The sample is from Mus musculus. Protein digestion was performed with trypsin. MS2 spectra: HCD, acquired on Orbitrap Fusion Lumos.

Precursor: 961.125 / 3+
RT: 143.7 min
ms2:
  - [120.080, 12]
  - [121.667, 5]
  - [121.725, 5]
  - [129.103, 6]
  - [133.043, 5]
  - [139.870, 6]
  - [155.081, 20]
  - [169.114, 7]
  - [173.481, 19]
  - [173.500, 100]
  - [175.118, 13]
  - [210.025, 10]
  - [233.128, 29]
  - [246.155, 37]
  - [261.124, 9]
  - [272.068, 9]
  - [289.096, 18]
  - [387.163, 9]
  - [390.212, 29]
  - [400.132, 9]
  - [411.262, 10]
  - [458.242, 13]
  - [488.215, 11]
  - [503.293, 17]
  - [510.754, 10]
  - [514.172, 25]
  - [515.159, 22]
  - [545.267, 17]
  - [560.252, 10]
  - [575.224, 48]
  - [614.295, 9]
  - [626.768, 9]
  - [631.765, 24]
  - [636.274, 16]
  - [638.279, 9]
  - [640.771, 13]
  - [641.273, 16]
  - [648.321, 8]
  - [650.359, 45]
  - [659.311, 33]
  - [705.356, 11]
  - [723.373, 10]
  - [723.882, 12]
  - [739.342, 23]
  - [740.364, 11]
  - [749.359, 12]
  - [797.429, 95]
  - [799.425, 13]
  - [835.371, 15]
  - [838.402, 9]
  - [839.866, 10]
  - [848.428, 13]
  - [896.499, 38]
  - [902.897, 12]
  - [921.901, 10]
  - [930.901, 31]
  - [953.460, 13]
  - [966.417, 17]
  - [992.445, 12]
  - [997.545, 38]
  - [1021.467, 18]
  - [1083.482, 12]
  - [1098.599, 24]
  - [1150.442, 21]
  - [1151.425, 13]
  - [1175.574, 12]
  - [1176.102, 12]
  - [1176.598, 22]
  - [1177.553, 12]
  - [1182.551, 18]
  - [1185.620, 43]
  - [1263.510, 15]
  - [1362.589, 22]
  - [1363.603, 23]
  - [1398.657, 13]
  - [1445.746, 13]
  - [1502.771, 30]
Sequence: QC[Carbamidomethyl]QDPTGHQDLVGPYSTTVFFISQR
Confidence: secure
Mods: carbamidomethylation on C2; Theoretical neutral mass: 2880.3501 Da; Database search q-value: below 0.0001; Protein: Fibronectin type-III domain-containing protein 3A (Fndc3a, Q8BX90); Location: 1123-1147; Stretches of unproven order: Q1-C2, Q3-D4, P5-L11, P14-Y15, S23-Q24
Matched peaks:
y6+	797.429
b10-H2O++	575.224
y5+	650.359
y10+	1185.620
y7+	896.499
y8+	997.545
y13+	1502.771
internal PY-CO	233.128
y3+	390.212
b4-H2O+	514.172
y9+	1098.599
b11-H2O++	631.765
b12-NH3+ isotope	1363.603
b12-NH3+	1362.589
b4-NH3+	515.159
internal GP	155.081
b2+	289.096
y4+	503.293
b11++ isotope	641.273
internal PTGHQD	636.274
b11-NH3+	1263.510
y1+	175.118
y12+	1445.746
b11++	640.771
imm F	120.080
y21++	1175.574
y12++	723.373
b15-H2O++	839.866
b2-NH3+	272.068
internal PY	261.124
b3-NH3+	400.132
imm C(cam)	133.043